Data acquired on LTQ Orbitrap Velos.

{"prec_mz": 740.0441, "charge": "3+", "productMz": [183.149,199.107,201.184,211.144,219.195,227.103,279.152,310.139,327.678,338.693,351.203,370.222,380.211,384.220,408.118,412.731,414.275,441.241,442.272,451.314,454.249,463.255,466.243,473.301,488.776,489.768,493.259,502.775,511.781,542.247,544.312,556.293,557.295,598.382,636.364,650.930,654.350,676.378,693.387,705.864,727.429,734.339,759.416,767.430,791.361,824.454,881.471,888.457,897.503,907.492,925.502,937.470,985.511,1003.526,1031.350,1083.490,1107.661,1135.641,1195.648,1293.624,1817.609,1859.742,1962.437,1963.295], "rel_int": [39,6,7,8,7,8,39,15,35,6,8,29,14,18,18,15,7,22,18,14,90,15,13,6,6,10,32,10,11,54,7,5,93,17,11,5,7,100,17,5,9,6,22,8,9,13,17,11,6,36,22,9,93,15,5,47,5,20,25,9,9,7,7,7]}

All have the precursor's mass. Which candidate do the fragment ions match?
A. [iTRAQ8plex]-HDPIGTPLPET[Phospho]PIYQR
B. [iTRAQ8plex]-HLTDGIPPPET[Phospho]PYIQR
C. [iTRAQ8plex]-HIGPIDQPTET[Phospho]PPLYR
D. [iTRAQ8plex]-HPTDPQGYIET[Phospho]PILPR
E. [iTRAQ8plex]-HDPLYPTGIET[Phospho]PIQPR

The answer is A. The b and y ion matches total 19 for A, 6 for B, 1 for C, 1 for D and 8 for E.

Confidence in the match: high
Fragment matches: 183.149 [internal-PI-CO], 199.107 [internal-TP], 211.144 [internal-PI], 227.103 [internal-PE], 279.152 [b2^2], 327.678 [b3^2], 338.693 [y5^2], 380.211 [y6-H3PO4^2], 384.220 [b4^2], 408.118 [internal-PET[Phospho]], 412.731 [b5^2], 414.275 [a1], 442.272 [b1], 454.249 [b6-H2O^2], 463.255 [b6^2], 466.243 [y3], 493.259 [y8-H3PO4^2], 502.775 [b7-H2O^2], 511.781 [b7^2], 542.247 [y8^2], 557.295 [b2], 654.350 [b3], 676.378 [y5], 759.416 [y6-H3PO4], 767.430 [b4], 824.454 [b5], 888.457 [y7-H3PO4], 897.503 [a6], 907.492 [b6-H2O], 925.502 [b6], 985.511 [y8-H3PO4], 1083.490 [y8], 1135.641 [b8], 1195.648 [y10-H3PO4], 1293.624 [y10]